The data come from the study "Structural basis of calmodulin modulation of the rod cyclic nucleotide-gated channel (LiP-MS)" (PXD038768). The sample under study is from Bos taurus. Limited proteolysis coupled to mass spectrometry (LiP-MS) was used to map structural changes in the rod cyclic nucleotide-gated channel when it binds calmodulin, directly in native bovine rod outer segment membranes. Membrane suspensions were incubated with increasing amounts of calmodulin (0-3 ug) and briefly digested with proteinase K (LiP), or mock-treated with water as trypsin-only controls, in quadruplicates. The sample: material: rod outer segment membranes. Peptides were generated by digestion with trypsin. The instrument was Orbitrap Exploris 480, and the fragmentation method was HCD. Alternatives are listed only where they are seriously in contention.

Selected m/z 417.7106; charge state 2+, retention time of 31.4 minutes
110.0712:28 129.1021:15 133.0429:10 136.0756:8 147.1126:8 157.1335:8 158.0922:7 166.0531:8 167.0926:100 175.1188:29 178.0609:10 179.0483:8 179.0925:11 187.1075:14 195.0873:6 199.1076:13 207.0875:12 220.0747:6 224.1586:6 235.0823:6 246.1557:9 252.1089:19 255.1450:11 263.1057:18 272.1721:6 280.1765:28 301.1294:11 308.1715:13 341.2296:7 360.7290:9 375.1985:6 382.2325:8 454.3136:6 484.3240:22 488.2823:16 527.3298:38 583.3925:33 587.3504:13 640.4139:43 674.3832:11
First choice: C(cam)SVLEAR
Estimated confidence: very strong
Mods: carbamidomethylation on C1
Elemental formula: C33H59N11O12S
Error: +0.1 ppm
Cleavages seen: 6 of 6
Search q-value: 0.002
From protein: Ras GTPase-activating protein 4B (RASA4B, A0A3Q1MDD9)
Protein positions: 137-143
Precursor neutral mass: 833.407 Da
Residues the ladder does not order: none
Labelled peaks:
m/z 133.0429: a1
m/z 158.0922: y1-NH3
m/z 175.1188: y1
m/z 220.0747: a2
m/z 246.1557: y2
m/z 375.1985: y3
m/z 488.2823: y4
m/z 587.3504: y5
m/z 674.3832: y6